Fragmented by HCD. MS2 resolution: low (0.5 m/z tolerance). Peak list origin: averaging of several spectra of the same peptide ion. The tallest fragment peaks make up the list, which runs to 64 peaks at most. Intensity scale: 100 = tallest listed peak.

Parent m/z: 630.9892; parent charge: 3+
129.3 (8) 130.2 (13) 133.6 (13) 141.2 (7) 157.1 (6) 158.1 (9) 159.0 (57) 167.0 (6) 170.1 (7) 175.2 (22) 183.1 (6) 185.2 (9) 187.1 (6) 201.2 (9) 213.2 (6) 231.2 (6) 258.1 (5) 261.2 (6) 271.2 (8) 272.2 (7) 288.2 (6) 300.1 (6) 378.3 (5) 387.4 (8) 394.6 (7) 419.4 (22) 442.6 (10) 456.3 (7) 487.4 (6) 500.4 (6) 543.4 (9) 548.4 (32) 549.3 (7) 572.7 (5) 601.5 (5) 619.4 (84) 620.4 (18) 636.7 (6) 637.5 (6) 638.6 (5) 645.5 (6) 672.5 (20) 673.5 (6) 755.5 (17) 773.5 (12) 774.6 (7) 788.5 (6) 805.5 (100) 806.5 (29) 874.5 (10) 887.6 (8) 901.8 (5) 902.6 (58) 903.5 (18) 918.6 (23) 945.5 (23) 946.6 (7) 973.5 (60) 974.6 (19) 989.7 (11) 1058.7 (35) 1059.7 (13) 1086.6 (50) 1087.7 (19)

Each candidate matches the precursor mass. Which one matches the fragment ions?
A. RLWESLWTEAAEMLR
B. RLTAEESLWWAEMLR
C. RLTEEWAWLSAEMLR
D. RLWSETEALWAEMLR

(D)
Matched b and y ions per candidate: 9 for A, 12 for B, 8 for C and 19 for D.

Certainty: very high
Identified fragments: 129.3 a1, 157.1 y1-H2O, 158.1 y1-NH3, 159.0 immonium W, 175.2 y1, 271.2 y2-NH3, 288.2 y2, 387.4 b6^2, 419.4 y3, 456.3 b3, 487.4 b8^2, 543.4 b4, 548.4 y4, 549.3 y4 M+1, 619.4 y5, 620.4 y5 M+1, 672.5 b5 or b11^2, 755.5 b6-H2O, 773.5 b6, 774.6 b6 M+1, 788.5 y6-NH3, 805.5 y6, 806.5 y6 M+1, 902.6 b7, 903.5 b7 M+1, 918.6 y7, 973.5 b8, 974.6 b8 M+1, 989.7 y8, 1086.6 b9, 1087.7 b9 M+1